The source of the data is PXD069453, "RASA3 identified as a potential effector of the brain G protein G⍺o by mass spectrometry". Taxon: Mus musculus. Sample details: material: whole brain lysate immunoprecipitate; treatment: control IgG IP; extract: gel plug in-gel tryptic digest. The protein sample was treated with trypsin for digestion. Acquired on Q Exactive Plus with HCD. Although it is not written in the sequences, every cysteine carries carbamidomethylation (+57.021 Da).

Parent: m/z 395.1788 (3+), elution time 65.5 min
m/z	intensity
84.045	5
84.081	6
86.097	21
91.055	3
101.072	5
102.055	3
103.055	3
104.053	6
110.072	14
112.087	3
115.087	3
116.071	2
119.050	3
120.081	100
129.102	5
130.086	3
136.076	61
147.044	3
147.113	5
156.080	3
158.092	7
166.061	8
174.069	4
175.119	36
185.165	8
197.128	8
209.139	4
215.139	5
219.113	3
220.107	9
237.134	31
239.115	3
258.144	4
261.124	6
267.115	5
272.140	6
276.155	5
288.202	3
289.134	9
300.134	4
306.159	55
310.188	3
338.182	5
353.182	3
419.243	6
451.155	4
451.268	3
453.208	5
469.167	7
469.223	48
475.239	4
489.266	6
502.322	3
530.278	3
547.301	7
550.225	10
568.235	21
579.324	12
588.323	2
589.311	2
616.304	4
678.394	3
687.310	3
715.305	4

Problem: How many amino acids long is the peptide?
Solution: Length: 9 residues.

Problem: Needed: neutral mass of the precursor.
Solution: Mass (neutral) 1182.515 Da, computed as (m/z − 1.00728) × 3.

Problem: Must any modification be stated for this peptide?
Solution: No modifications to list.

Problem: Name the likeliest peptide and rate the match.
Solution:
* VHTDDFYMR [99%]

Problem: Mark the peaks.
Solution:
* 104.053 = imm(M)
* 110.072 = imm(H)
* 112.087 = imm(R-17)
* 120.081 = imm(F)
* 136.076 = imm(Y)
* 158.092 = y1-17
* 175.119 = y1
* 209.139 = a2
* 237.134 = b2
* 239.115 = int HT
* 289.134 = y2-17
* 300.134 = y4-17^2
* 306.159 = y2
* 310.188 = a3
* 338.182 = b3
* 453.208 = b4
* 469.167 = int HTDD
* 469.223 = y3
* 550.225 = b5-18
* 568.235 = b5
* 687.310 = a6
* 715.305 = b6

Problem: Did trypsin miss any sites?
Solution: There are none.